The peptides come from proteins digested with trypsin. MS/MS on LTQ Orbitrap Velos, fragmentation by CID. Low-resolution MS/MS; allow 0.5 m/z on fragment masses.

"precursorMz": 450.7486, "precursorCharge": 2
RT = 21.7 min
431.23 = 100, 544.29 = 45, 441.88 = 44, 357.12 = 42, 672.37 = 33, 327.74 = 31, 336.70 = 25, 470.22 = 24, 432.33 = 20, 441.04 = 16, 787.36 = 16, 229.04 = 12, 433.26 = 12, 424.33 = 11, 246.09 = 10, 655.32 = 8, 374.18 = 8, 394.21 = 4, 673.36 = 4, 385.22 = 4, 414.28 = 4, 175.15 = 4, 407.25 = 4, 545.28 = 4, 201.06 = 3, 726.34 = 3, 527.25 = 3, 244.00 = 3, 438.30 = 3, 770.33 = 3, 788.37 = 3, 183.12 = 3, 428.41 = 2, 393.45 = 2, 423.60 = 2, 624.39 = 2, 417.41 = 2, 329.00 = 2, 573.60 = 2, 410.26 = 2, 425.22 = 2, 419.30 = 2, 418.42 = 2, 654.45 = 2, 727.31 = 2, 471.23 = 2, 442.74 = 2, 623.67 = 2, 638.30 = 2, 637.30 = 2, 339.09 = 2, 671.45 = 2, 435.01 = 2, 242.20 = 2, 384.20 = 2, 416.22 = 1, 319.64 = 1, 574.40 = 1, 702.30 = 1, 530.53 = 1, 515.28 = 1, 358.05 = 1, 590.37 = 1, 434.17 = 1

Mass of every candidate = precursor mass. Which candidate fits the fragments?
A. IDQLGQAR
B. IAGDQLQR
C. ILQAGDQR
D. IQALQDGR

(A)
Count the b and y ions that match: 15 for A, 8 for B, 5 for C and 5 for D.

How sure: confident, 99%
Peak identities: y1 = 175.15, a2 = 201.06, b2 = 229.04, y2 = 246.09, y6^2 = 336.70, b3 = 357.12, b3 isotope = 358.05, y3 = 374.18, y7^2 = 394.21, y4 = 431.23, y4 isotope = 432.33, precursor-H2O^2 = 441.88, b4 = 470.22, b4 isotope = 471.23, y5 = 544.29, y5 isotope = 545.28, b6 = 655.32, y6 = 672.37, y6 isotope = 673.36, b7 = 726.34, b7 isotope = 727.31, y7-NH3 = 770.33, y7 = 787.36, y7 isotope = 788.37